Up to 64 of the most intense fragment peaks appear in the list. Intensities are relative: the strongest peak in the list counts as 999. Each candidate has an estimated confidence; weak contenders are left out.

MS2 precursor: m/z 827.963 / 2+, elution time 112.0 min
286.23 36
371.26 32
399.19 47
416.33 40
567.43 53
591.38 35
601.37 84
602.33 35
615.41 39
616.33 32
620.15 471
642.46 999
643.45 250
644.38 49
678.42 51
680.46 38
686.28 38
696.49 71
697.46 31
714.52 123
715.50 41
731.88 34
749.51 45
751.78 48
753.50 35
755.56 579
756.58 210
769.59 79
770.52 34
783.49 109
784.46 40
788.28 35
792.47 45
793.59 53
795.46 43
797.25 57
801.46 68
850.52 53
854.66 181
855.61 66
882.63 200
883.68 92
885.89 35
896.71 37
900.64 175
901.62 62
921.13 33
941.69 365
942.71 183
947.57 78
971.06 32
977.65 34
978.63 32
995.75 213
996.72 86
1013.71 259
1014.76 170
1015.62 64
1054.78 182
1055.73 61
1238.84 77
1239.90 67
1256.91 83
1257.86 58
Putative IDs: {"VADLW[Oxidation]LSVIPEAGLR": "90%"}
Precursor neutral mass: 1653.911 Da
Order taken from the database: V1-D3, P10-E11, A12-R15
Marked peaks:
b3+: 286.23
a4+: 371.26
y4+: 416.33
b5+: 601.37
b5+ M+1: 602.33
y11-H2O++: 620.15
y6+: 642.46
y6+ M+1: 643.45
b6-H2O+: 696.49
b6+: 714.52
b6+ M+1: 715.50
y7+: 755.56
y7+ M+1: 756.58
b7-H2O+: 783.49
b7-H2O+ M+1: 784.46
b7+: 801.46
y8+: 854.66
y8+ M+1: 855.61
b8-H2O+: 882.63
b8-H2O+ M+1: 883.68
b8+: 900.64
b8+ M+1: 901.62
y9+: 941.69
y9+ M+1: 942.71
b9-H2O+: 995.75
b9-H2O+ M+1: 996.72
b9+: 1013.71
b9+ M+1: 1014.76
y10+: 1054.78
y10+ M+1: 1055.73
y11-H2O+: 1238.84
y11+: 1256.91
y11+ M+1: 1257.86

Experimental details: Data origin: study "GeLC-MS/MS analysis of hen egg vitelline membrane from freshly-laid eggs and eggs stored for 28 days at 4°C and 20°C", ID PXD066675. The sample under study is from Gallus gallus. Recorded for this sample: strain: Lohmann Tradition laying hens; material: egg vitelline membrane; time: 28 days storage; treatment: storage at 20 °C. The peptides result from digestion with trypsin. What were the spectra measured on? LTQ Orbitrap Velos. Fragment tolerance: 0.5 m/z.